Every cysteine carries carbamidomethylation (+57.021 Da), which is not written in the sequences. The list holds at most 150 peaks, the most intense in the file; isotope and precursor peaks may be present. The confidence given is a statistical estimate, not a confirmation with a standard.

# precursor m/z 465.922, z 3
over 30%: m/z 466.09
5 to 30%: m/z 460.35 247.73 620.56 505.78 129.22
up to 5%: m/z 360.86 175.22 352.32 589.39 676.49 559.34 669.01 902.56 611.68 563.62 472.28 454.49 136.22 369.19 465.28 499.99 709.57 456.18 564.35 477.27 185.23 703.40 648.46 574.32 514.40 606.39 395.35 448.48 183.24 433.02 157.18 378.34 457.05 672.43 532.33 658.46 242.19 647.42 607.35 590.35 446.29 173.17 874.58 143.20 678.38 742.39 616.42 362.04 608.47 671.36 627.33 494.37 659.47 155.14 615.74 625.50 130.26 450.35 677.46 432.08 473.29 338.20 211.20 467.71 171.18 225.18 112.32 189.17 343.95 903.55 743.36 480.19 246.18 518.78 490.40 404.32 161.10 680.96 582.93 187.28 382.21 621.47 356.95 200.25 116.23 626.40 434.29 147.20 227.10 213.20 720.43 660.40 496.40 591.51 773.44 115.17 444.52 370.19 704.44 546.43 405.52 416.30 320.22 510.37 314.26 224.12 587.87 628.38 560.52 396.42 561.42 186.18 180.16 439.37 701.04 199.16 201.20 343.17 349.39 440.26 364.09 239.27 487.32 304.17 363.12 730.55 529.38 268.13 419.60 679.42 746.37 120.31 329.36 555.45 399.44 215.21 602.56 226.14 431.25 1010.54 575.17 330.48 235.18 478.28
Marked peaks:
| m/z | ion |
|---|---|
| 175.22 | y1+ +R |
| 494.37 | y3+ +YR |
| 247.73 | y3++ |
| 720.43 | y5+ +PE |
| 360.86 | y5++ |
| 433.02 | y7++ +GS |
| 620.56 | y10++ +IVY |
| 369.19 | b3+ +RIV |
| 185.23 | b3++ |
| 532.33 | b4+ +Y |
| 589.39 | b5+ +G |
| 676.49 | b6+ +S |
| 773.44 | b7+ +P |
| 902.56 | b8+ +E |
| 157.18 | y1-H2O+ |
| 606.39 | y4-NH3+ |
| 703.40 | y5-NH3+ |
| 658.46 | b6-H2O+ |
| 378.34 | b7-H2O++ |
| 129.22 | a1+ |
| 242.19 | a2+ |
| 460.35 | precursor-H2O+++ |
| 136.22 | imm Y |
| 370.19 | b3+ M+1 |
| 590.35 | b5+ M+1 |
| 677.46 | b6+ M+1 |
| 704.44 | y5-NH3+ M+1 |
| 903.55 | b8+ M+1 |
Sequence: RIVYGSPEYRR (0.99)
PTMs: none
Chemical formula: C62H98N20O17
Observed mass: 1394.744 Da
Order not fixed by the main ion series: I2-V3, Y9-R10

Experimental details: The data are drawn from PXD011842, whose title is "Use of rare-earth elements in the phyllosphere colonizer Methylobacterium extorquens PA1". The sample originates from Methylorubrum extorquens PA1. The sample: strain: PA1; material: bacterial cells. Protease for the digest: trypsin. Acquired on Orbitrap Fusion with HCD. Fragment masses are of low resolution, good to about 0.5 m/z.